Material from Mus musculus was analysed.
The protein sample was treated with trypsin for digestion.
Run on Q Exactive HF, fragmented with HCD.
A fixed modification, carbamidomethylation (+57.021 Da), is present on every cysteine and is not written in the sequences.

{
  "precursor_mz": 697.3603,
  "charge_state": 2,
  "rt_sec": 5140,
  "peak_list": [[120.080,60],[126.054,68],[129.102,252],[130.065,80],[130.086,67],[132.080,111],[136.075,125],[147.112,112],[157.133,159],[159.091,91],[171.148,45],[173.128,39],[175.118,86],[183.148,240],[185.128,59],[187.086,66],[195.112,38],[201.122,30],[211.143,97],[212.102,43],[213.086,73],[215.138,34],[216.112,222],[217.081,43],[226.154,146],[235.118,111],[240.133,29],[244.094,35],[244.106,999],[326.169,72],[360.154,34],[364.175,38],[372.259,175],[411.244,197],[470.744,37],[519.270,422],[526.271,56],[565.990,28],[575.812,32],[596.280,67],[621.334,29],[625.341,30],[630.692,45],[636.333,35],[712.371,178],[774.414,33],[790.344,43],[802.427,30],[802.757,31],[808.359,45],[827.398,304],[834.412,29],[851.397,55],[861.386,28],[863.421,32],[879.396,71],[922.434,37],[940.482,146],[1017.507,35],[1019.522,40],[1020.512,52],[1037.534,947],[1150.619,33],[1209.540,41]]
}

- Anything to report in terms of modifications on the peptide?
  No, nothing to report.

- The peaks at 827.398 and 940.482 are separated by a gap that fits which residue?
  Measured gap 113.084 versus residue mass 113.084: a match to leucine or isoleucine (L/I).

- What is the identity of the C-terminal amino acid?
  Arginine (R).

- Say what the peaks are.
  175.118	y1
411.244	y3
526.271	y4
625.341	y5
712.371	y6
827.398	y7
940.482	y8
470.744	y8++
1037.534	y9
519.270	y9++
1150.619	y10
575.812	y10++
244.106	b2
1019.522	y9-H2O
1020.512	y9-NH3
216.112	a2
183.148	int(IP-CO)
211.143	int(IP)
326.169	int(PLD)
159.091	W immonium

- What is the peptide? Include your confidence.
  GWIPLDSVDHVR
Confidence: confident, 99%
Also possible: none

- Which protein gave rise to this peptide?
  Nebulin (Neb, A0A571BF58), residues 5089 to 5100.

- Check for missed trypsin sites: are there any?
  There are none.